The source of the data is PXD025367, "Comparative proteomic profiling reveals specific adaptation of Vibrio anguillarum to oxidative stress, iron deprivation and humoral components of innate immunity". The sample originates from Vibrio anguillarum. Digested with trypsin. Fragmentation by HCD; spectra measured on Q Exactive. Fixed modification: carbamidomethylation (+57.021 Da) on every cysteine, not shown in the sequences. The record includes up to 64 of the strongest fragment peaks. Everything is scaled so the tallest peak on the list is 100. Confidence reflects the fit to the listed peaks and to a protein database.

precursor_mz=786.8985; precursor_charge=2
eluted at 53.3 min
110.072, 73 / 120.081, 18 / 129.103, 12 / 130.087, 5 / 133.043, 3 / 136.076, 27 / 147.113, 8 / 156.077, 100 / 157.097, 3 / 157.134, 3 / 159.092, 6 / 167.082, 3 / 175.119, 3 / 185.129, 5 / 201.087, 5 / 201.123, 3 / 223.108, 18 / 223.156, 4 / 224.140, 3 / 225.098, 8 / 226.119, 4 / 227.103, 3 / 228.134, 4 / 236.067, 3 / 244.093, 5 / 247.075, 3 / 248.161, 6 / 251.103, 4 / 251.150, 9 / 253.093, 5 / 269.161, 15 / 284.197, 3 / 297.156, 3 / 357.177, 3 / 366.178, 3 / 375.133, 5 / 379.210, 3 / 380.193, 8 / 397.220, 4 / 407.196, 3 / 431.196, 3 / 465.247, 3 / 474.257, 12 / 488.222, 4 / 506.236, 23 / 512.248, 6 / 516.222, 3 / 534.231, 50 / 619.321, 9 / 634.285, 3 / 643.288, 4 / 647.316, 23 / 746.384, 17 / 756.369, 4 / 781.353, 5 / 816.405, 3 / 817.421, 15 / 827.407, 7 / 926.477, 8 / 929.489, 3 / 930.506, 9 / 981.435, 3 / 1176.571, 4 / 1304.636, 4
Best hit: (pyro)-QAVDHLVALMDQLH, probability 0.99
Modified residues: cyclisation to pyroglutamate on the N-terminus
Monoisotopic mass: 1571.7766 Da
Precursor mass error: +3.7 ppm
Share of listed intensity explained: 71%
Bonds covered: 9 of 13
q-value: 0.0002
Source protein: Phosphocarrier protein HPr (DYL72_12465, A0A191W2J9)
Location: 72-85
Precursor neutral mass: 1571.782 Da
Stretches of unproven order: Q1-H5
Peak labels: y1 = 156.08 | y2 = 269.16 | y3 = 397.22 | y4 = 512.25 | y5 = 643.29 | y6 = 756.37 | y7 = 827.41 | y8 = 926.48 | b5 = 534.23 | b6 = 647.32 | b7 = 746.38 | b8 = 817.42 | b9 = 930.51 | b11 = 1176.57 | b12 = 1304.64 | y2-H2O = 251.15 | y3-H2O = 379.21 | y3-NH3 = 380.19 | b5-H2O = 516.22 | a5 = 506.24 | a6 = 619.32 | internal-AL-CO = 157.13 | internal-AL = 185.13 | internal-DH-CO = 225.10 | internal-DQ = 244.09 | internal-MD = 247.08 | internal-DH = 253.09 | internal-LVA = 284.20 | internal-DQL = 357.18 | internal-DHL = 366.18 | internal-MDQ = 375.13 | internal-ALMD = 431.20 | internal-VDHL = 465.25 | Imm-H = 110.07